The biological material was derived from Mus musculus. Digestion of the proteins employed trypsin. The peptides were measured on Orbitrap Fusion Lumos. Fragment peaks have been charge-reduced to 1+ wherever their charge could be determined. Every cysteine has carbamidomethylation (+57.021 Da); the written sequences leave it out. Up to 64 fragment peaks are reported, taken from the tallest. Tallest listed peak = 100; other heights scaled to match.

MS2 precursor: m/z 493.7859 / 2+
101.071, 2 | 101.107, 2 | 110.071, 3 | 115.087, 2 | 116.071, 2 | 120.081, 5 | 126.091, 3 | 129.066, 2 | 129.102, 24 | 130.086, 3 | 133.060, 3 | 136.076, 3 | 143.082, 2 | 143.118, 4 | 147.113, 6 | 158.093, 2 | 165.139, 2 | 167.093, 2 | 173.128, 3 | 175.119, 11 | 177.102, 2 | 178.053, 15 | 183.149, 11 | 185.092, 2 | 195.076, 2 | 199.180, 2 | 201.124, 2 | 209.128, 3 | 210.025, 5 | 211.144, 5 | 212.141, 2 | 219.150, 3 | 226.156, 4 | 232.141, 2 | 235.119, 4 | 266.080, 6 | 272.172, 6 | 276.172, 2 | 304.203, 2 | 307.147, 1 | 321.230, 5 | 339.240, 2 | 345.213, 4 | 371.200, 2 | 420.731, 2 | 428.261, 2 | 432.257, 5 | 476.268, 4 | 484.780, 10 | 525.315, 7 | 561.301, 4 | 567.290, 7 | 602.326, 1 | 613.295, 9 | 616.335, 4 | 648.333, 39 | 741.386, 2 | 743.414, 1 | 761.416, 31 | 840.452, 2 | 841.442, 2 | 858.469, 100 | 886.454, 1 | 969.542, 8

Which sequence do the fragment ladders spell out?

Since the precursor at m/z 493.7859 has charge 2+, its neutral mass is 985.557 Da.

Start at 19.018 (water plus a proton) and follow the y series from the C-terminus:
y1 175.119: +156.101 = R
y2 232.141: +57.022 = G
y4 432.257: +200.116 = a gap that may be L/I + S, or T + V (this step gives no order)
y5 561.301: +129.044 = E
y6 648.333: +87.032 = S
y7 761.416: +113.083 = L/I
y8 858.469: +97.053 = P
MH+ minus the last y ion: 128.10 = K

b series from the N-terminal end, starting value H+ (1.007):
b2 226.156: +225.149 = a gap that may be K + P (this step gives no order)
b3 339.240: +113.084 = L/I

What the steps support is KPLSE(200.116 Da)GR; they leave the rest open. Read L as L or I.

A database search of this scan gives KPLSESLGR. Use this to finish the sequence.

- SL: calculated 200.116, observed 200.116
Its calculated mass is 985.556 Da, and the precursor gives 985.557.

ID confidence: almost certain, 99%
Assigned peaks: 175.119 = y1 | 232.141 = y2 | 432.257 = y4 | 561.301 = y5 | 648.333 = y6 | 761.416 = y7 | 858.469 = y8 | 226.156 = b2 | 339.240 = b3 | 158.093 = y1-NH3 | 840.452 = y8-H2O | 841.442 = y8-NH3 | 420.731 = y8-H2O^2 | 209.128 = b2-NH3 | 321.230 = b3-H2O | 101.107 = a1 | 484.780 = precursor-H2O^2 | 173.128 = internal LS-CO | 183.149 = internal PL-CO | 201.124 = internal LS | 211.144 = internal PL